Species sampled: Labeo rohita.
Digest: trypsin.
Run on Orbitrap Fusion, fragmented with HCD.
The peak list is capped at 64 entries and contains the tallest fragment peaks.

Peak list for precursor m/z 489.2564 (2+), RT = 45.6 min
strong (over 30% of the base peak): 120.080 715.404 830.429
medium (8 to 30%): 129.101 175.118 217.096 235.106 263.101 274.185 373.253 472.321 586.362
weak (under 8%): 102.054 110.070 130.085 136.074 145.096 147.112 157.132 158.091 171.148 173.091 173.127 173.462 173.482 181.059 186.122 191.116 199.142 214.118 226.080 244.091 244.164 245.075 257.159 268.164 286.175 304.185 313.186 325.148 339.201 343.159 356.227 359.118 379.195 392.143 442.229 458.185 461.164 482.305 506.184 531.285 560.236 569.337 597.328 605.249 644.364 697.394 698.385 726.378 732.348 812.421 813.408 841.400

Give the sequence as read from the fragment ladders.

The precursor at m/z 489.2564 with charge 2+ has a neutral mass of 976.498 Da.

y ladder, read from the C-terminal end, beginning with water plus a proton (19.018):
y1 175.118: +156.100 = R
y2 274.185: +99.067 = V
y3 373.253: +99.068 = V
y4 472.321: +99.068 = V
y5 586.362: +114.041 = N
y6 715.404: +129.042 = E
y7 830.429: +115.025 = D
From the last y ion to the whole peptide (MH+): 147.08 = F

b series, reading in from the N-terminus, initial value a proton (1.007):
b2 263.101: +262.094 = maybe D + F, or M + M; order not shown
b3 392.143: +129.042 = E
b4 506.184: +114.041 = N
b5 605.249: +99.065 = V
The whole peptide (MH+ - H2O) lies 354.25 above the last b ion, matching an unread stretch

The match is the peptide FDENVVVR. Its calculated mass is 976.498 Da.

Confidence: very high, 99%
What each peak is: Imm-E = 102.05, Imm-F = 120.08, y1-NH3 = 158.09, internal VV-CO = 171.15, y1 = 175.12, internal NV-CO = 186.12, internal VV = 199.14, internal NV = 214.12, internal EN-H2O = 226.08, a2 = 235.11, internal EN = 244.09, internal DE = 245.08, y2-NH3 = 257.16, b2 = 263.10, y2 = 274.19, internal NVV = 313.19, internal ENV-H2O = 325.15, internal ENV = 343.16, y3-NH3 = 356.23, internal DEN = 359.12, y3 = 373.25, b3 = 392.14, internal ENVV = 442.23, internal DENV = 458.19, y4 = 472.32, b4 = 506.18, y5-NH3 = 569.34, y5 = 586.36, b5 = 605.25, y6-H2O = 697.39, y6 = 715.40, y7-H2O = 812.42, y7-NH3 = 813.41, y7 = 830.43